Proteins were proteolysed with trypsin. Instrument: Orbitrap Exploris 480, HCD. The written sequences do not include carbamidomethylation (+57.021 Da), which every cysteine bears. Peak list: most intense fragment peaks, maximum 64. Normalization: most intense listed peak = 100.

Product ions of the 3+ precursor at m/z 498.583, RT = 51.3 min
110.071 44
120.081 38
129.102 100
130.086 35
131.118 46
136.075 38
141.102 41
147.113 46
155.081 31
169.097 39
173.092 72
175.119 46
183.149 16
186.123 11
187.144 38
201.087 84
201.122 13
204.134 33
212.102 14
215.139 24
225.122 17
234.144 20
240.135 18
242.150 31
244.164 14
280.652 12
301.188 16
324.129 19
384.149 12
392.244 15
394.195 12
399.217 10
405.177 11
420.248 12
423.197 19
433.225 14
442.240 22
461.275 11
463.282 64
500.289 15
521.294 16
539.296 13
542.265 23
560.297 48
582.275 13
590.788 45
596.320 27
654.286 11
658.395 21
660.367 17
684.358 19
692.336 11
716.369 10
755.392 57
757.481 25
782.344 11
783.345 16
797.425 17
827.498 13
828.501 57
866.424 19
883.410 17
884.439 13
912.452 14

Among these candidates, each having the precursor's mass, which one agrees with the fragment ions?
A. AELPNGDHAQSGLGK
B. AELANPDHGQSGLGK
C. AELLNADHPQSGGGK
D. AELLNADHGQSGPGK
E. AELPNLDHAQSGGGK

A (AELPNGDHAQSGLGK). The number of matched b and y ions is 10 for A, 5 for B, 4 for C, 5 for D and 5 for E.

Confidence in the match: 99%
Fragment assignments: {"110.071": "immonium H", "129.102": "y1-H2O", "130.086": "y1-NH3", "147.113": "y1", "173.092": "a2", "186.123": "y2-H2O", "201.087": "b2", "204.134": "y2", "324.129": "int. DHA", "384.149": "int. PNGD", "394.195": "y12+++", "399.217": "y8++", "461.275": "y5", "542.265": "y11++", "582.275": "y12-NH3++", "590.788": "y12++", "660.367": "y7", "797.425": "y8", "912.452": "y9"}
Probable second peptide in the scan: LQAYTSVSK [z=2] - y2 234.144, b2 242.150, y4 420.248, y5 521.294, y6 684.358, y7 755.392